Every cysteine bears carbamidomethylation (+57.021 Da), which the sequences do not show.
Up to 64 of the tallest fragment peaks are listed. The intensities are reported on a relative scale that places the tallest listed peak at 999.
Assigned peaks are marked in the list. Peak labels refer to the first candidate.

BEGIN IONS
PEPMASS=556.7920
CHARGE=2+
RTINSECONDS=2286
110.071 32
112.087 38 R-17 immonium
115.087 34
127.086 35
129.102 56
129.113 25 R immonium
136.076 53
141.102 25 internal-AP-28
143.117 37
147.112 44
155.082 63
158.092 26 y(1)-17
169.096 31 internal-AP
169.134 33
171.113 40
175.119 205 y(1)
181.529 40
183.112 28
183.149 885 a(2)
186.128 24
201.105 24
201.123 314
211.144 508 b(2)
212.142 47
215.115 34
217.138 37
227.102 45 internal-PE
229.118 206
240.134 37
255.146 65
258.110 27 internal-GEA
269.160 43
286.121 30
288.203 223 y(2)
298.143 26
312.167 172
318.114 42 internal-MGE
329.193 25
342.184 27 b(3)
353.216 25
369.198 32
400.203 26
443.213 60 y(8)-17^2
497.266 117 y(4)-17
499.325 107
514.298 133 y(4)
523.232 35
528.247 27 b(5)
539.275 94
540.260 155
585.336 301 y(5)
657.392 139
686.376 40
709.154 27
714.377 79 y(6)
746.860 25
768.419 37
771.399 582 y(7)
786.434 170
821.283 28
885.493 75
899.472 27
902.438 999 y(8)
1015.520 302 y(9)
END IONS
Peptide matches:
- PLMGEAPELR (confidence 99%)
Modifications: none | Molecular formula: C48H81N13O15S | Calculated monoisotopic mass: 1111.5696 Da | Precursor error: -0.1 ppm | Protein: Sarcosine dehydrogenase, mitochondrial (Sardh, Q99LB7) | Position in protein: 393-402

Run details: This sample is of Mus musculus origin. Sample conditions: material: liver extracellular matrix scaffold; genotype: wild type (Mfap2+/+ littermate); treatment: carbon tetrachloride (CCl4) injection; time: 8 weeks of CCl4; extract: decellularized insoluble matrix, in-solution digest. Proteins were cut into peptides with trypsin. Mass spectrometer LTQ Orbitrap Elite, fragmentation HCD.